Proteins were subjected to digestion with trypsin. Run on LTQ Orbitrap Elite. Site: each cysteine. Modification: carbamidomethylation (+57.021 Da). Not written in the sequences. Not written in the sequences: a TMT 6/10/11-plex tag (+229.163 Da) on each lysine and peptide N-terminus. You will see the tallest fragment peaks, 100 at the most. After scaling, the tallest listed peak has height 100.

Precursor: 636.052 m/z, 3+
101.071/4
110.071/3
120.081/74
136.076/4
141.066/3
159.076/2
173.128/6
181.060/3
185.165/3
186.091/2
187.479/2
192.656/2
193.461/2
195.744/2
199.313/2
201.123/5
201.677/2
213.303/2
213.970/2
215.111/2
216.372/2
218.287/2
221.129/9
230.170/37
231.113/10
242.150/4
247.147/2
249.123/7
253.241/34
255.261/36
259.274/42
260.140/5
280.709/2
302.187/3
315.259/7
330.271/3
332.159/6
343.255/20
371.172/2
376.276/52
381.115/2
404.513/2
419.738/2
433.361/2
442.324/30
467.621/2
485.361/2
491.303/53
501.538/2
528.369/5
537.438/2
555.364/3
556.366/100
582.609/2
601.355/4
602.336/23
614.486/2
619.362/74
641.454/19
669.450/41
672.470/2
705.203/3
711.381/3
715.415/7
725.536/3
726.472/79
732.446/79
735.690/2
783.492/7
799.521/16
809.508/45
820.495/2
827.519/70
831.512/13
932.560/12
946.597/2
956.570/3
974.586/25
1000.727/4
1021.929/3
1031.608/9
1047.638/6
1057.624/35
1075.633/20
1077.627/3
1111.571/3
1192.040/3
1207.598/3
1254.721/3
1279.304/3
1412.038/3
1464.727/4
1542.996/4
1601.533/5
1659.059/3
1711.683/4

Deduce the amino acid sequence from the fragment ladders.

The uncharged mass of the precursor at m/z 636.052 (3+) is 1905.134 Da.

From the C-terminus, the y series, with water plus one proton (19.018) as its origin:
y1 376.276: +357.258 = K(+229.16)
y2 491.303: +115.027 = D
y3 619.362: +128.059 = Q
y4 732.446: +113.084 = L/I
y5 831.512: +99.066 = V
y6 932.560: +101.048 = T
MH+ exceeds the last y ion by 973.58, corresponding to a gap of unknown composition

We read the b series from the N-terminus, starting from a proton (1.007):
b1 343.255: +342.248 = L/I with the terminal +229.16
b2 442.324: +99.069 = V
b3 556.366: +114.042 = N
b4 669.450: +113.084 = L/I
b5 726.472: +57.022 = G
b6 827.519: +101.047 = T
b7 974.586: +147.067 = F
b8 1075.633: +101.047 = T

Sequence matched: LVNIGTFTVLQDK (theoretical mass 1905.134 Da). Caveat: nothing in these steps tells L from I.

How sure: very strong
Marked peaks: 556.366 b3+, 732.446 y4+, 726.472 b5+, 120.081 F immonium, 619.362 y3+, 827.519 b6+, 491.303 y2+, 376.276 y1+, 809.508 b6-H2O+, 669.450 b4+, 230.170 cleaved tag, 1057.624 b8-H2O+, 442.324 b2+, 974.586 b7+, 602.336 y3-NH3+, 1075.633 b8+, 343.255 b1+, 641.454 a4+, 799.521 a6+, 831.512 y5+, 932.560 y6+, 231.113 int TF-H2O, 221.129 int TF-CO, 715.415 y4-NH3+, 315.259 a1+, 249.123 int TF, 1047.638 a8+, 173.128 int TV-CO, 528.369 a3+, 201.123 int TV, 601.355 y3-H2O+, 242.150 int LQ, 101.071 Q immonium, 141.066 int GT-H2O, 956.570 b7-H2O+, 159.076 int GT, 946.597 a7+